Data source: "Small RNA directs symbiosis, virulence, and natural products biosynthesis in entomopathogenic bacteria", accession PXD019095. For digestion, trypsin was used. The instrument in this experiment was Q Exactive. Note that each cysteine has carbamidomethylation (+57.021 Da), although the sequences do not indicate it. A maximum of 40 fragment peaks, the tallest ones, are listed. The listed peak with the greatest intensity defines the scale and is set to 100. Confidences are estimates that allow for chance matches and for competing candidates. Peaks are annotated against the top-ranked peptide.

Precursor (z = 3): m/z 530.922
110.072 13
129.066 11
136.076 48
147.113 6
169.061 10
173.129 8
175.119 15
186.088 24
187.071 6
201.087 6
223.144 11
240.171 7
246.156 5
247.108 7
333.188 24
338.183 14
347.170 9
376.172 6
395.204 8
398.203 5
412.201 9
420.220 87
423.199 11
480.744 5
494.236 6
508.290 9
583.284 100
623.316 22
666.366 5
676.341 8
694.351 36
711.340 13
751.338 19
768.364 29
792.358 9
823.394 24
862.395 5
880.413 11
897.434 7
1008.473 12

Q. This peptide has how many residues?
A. Length: 15 residues.

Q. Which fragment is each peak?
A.
110.072,immonium H
136.076,immonium Y
173.129,a2
175.119,y1
186.088,internal GQ
187.071,internal DA
201.087,internal AE
246.156,y2
333.188,y3
338.183,b3
347.170,y6-H2O^2+
376.172,y7-NH3^2+
395.204,b4
412.201,b8^2+
420.220,y4
423.199,internal HGLD
508.290,b5
583.284,y5
623.316,b6
666.366,a7
676.341,b7-H2O
694.351,b7
711.340,y6
751.338,y7-NH3
768.364,y7
823.394,b8
880.413,b9
1008.473,b10

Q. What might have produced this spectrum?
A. TVHGLDAEGQYSSAR (99%)

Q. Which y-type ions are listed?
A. y1, y2, y3, y4, y5, y6 and y7.

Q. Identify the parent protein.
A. serine-type D-Ala-D-Ala carboxypeptidase (dacA, A0A6L9JNS6), residues 178 to 192.